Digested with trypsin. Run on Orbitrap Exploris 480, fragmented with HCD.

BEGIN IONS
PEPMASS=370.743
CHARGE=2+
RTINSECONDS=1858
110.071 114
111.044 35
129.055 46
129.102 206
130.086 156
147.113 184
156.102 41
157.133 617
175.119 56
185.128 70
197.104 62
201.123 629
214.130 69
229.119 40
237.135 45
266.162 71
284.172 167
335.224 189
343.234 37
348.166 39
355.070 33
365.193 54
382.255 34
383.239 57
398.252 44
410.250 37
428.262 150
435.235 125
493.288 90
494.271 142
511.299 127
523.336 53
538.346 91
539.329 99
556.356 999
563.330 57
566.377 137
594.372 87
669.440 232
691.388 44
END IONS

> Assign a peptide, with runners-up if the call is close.
ALGRPVK
Confidence in the match: fairly confident, 90%

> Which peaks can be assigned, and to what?
129.102 (y1-H2O), 130.086 (y1-NH3), 147.113 (y1), 157.133 (a2), 185.128 (b2), 214.130 (int GR), 335.224 (y6^2), 343.234 (y3), 398.252 (b4), 410.250 (int GRPV), 539.329 (y5-NH3), 556.356 (y5), 566.377 (a6), 594.372 (b6), 669.440 (y6)

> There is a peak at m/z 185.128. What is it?
m/z 185.128 represents b2, namely the first 2 residues (AL), charge 1+.

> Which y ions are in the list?
y1, y3, y5 and y6.